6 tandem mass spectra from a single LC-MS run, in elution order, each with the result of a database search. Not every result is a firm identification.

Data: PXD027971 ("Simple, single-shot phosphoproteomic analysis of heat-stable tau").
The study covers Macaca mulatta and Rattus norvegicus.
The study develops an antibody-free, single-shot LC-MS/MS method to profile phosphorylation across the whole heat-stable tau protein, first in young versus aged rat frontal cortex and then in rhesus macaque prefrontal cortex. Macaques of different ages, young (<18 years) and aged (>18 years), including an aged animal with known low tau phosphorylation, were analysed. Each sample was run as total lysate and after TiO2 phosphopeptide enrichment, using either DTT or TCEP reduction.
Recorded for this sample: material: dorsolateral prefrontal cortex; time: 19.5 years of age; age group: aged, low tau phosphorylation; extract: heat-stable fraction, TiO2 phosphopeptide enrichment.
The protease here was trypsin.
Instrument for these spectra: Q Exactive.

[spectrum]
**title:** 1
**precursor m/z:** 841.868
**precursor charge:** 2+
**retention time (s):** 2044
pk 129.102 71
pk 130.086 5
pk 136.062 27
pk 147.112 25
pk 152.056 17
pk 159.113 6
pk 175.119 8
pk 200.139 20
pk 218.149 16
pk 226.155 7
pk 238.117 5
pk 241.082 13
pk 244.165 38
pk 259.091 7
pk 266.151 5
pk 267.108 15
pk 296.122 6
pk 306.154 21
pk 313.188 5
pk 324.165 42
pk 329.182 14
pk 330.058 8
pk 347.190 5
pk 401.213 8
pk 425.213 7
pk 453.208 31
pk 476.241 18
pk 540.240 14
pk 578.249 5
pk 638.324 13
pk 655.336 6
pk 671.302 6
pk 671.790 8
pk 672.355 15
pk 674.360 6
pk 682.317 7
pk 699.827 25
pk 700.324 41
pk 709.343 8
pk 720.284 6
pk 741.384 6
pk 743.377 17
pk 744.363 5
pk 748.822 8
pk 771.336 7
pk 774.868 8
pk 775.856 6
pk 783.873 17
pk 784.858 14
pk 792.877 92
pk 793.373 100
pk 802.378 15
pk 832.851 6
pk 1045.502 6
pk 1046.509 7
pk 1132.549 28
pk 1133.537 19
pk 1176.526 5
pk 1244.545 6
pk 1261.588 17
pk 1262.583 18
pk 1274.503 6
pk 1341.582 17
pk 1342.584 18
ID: SVHESGQNNRYS[+79.9663]PK - 98%
Interpreted peaks: y1-18 at 129.102, y1-17 at 130.086, y1 at 147.112, a2 at 159.113, y2-18 at 226.155, y2 at 244.165, b3-18 at 306.154, y3-98 at 313.188, b3 at 324.165, a4 at 425.213, b4 at 453.208, b5 at 540.240, b12-98^2 at 671.302, y12-98^2 at 699.827, y12-98^2 M+1 at 700.324, b12^2 at 720.284, y12^2 at 748.822, parent-98^2 at 792.877, parent-98^2 M+1 at 793.373, y10-98 at 1132.549, y11-98 at 1261.588, y11-98 M+1 at 1262.583, b12-98 at 1341.582, b12-98 M+1 at 1342.584

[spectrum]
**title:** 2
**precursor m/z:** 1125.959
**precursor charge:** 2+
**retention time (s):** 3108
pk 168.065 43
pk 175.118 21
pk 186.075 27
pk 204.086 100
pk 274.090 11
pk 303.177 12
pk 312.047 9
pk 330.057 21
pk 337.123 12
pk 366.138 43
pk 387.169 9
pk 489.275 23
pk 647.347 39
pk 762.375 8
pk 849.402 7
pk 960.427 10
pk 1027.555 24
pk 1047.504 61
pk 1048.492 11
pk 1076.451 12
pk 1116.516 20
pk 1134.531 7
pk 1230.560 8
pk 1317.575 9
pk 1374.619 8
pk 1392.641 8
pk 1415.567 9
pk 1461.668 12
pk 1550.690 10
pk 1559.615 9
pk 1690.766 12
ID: M[+15.9949]SPMGTASGSNS[+79.9663]PTSDSASVQR - 70%; M[+15.9949]SPMGTASGS[+79.9663]NSPTSDSASVQR - 10%; M[+15.9949]S[+79.9663]PMGTASGSNSPTSDSASVQR - 5%; M[+15.9949]SPMGTAS[+79.9663]GSNSPTSDSASVQR - 5%
The site of the modification is ambiguous.
Interpreted peaks under the best match: y1 at 175.118, y2 at 303.177, PMGT internal at 387.169, y4 at 489.275, y6 at 647.347, y7 at 762.375, y8 at 849.402, y10 at 1047.504, y11-98 at 1116.516, y12-98 at 1230.560, y14-98 at 1374.619, y13 at 1415.567, y15-98 at 1461.668, y15 at 1559.615, y18-98 at 1690.766

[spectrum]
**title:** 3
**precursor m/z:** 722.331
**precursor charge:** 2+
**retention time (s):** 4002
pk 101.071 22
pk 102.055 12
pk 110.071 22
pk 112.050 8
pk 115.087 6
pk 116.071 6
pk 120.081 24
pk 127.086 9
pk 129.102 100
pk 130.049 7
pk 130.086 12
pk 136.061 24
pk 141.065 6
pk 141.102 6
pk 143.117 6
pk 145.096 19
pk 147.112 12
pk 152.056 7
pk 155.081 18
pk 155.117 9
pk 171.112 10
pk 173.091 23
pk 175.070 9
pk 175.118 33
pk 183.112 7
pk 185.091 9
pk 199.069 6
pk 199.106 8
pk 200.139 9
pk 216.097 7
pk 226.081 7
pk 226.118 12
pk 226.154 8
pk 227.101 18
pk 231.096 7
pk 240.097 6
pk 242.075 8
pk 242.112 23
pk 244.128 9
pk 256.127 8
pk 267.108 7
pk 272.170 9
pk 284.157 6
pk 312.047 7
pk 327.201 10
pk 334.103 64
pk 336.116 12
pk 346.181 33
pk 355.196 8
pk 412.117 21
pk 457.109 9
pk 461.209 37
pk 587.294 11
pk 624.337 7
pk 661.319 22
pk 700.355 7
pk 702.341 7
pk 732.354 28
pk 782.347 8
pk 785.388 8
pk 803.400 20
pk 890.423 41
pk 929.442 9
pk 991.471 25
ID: TAS[+79.9663]LTSAASIDGNR - 90%
Interpreted peaks: a2 at 145.096, b2-18 at 155.081, b2 at 173.091, y1 at 175.118, b3-98 at 242.112, y3 at 346.181, b4-98 at 355.196, y4 at 461.209, y12-98^2 at 587.294, y6 at 661.319, y7 at 732.354, y8-18 at 785.388, y8 at 803.400, y9 at 890.423, y10 at 991.471

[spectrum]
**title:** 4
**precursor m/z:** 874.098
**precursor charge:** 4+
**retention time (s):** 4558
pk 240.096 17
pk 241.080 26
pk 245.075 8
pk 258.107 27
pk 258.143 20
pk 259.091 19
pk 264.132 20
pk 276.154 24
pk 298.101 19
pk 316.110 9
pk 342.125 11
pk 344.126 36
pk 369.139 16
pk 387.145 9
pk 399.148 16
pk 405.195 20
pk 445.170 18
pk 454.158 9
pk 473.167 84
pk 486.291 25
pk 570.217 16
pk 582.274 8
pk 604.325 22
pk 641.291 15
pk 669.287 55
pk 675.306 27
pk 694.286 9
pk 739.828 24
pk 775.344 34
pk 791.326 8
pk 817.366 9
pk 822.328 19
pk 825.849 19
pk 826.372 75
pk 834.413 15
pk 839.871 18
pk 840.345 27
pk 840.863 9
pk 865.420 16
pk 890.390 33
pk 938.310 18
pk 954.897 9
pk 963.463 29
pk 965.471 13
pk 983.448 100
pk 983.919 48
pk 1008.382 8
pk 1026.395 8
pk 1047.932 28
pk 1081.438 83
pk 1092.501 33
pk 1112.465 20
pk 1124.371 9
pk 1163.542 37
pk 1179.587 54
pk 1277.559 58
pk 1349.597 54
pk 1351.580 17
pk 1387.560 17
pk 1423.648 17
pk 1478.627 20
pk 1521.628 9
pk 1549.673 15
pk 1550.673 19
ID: EGSS[+79.9663]EKEEGEQEEGETEAEGEAEETEAKEEK - 55%; EGS[+79.9663]SEKEEGEQEEGETEAEGEAEETEAKEEK - 45%
The site of the modification is ambiguous.
Interpreted peaks under the best match: AEG-18 internal at 240.096, AEG internal at 258.107, y2-18 at 258.143, y2 at 276.154, EEG-18 internal at 298.101, EEG internal at 316.110, y3 at 405.195, y10^2 at 582.274, y5 at 604.325, y12^2 at 675.306, y13^2 at 739.828, y14^2 at 775.344, y7 at 834.413, y15^2 at 839.871, y16^2 at 890.390, b8-18 at 938.310, y17^2 at 954.897, y8 at 963.463, b18^2 at 1008.382, y19^2 at 1047.932, y9 at 1092.501, y20^2 at 1112.465, b10-18 at 1124.371, y10 at 1163.542, y12 at 1349.597, y13 at 1478.627, y14 at 1549.673, y14 M+1 at 1550.673

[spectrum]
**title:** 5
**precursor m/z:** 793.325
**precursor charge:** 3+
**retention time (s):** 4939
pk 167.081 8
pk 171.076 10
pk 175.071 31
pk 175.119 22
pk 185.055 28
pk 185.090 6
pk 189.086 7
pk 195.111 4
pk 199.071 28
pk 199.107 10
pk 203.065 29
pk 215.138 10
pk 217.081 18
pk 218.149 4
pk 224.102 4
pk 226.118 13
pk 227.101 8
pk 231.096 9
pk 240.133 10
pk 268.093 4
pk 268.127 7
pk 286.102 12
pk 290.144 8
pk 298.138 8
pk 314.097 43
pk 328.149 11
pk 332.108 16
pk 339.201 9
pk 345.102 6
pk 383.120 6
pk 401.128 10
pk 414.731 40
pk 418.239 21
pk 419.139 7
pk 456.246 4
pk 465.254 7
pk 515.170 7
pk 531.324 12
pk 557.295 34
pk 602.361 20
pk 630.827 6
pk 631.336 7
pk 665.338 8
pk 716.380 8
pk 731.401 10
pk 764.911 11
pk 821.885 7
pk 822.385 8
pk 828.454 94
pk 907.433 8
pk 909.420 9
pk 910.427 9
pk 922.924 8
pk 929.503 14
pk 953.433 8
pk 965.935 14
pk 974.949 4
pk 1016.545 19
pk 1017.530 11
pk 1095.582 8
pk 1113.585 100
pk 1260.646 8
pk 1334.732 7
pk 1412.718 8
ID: DSESSNDDTS[+79.9663]FPSTPEAIKDR - 80%; DSESS[+79.9663]NDDTSFPSTPEAIKDR - 10%; DSESSNDDT[+79.9663]SFPSTPEAIKDR - 5%
The site of the modification is ambiguous.
Interpreted peaks under the best match: PS-18 internal at 167.081, ST-18 internal at 171.076, a2 at 175.071, y1 at 175.119, b2-18 at 185.055, PS internal at 185.090, ST internal at 189.086, SE-18 internal at 199.071, TP internal at 199.107, b2 at 203.065, SE internal at 217.081, PE internal at 227.101, y2 at 290.144, PEA internal at 298.138, b3-18 at 314.097, TPE internal at 328.149, b3 at 332.108, NDD internal at 345.102, b4-18 at 401.128, y7^2 at 414.731, y3 at 418.239, b4 at 419.139, y8-18^2 at 456.246, y8^2 at 465.254, y4 at 531.324, y10^2 at 557.295, y5 at 602.361, y11^2 at 630.827, y12-98^2 at 665.338, y6 at 731.401, y7 at 828.454, y8 at 929.503, y18-98^2 at 974.949, y9 at 1016.545, y10-18 at 1095.582, y10 at 1113.585, y11 at 1260.646

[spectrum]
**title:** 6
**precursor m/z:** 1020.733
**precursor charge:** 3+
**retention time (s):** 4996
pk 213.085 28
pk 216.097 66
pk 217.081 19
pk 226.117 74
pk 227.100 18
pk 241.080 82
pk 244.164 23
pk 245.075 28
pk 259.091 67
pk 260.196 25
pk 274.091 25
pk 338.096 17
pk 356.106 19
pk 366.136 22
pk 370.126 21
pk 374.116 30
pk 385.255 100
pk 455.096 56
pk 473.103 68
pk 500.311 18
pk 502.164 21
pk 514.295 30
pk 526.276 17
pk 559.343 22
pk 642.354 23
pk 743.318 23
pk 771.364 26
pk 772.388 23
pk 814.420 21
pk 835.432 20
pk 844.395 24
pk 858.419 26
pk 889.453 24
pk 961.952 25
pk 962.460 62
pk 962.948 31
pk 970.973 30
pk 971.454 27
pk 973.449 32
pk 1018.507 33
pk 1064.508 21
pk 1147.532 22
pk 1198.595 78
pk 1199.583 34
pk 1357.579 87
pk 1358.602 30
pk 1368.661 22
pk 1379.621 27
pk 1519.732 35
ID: SQSDLDDQHDYDSVAS[+79.9663]DEDTDQEPLR - 85%
Interpreted peaks: b2 at 216.097, y3 at 385.255, y4 at 514.295, y5 at 642.354, y7 at 858.419, y8 at 973.449, y12-98 at 1357.579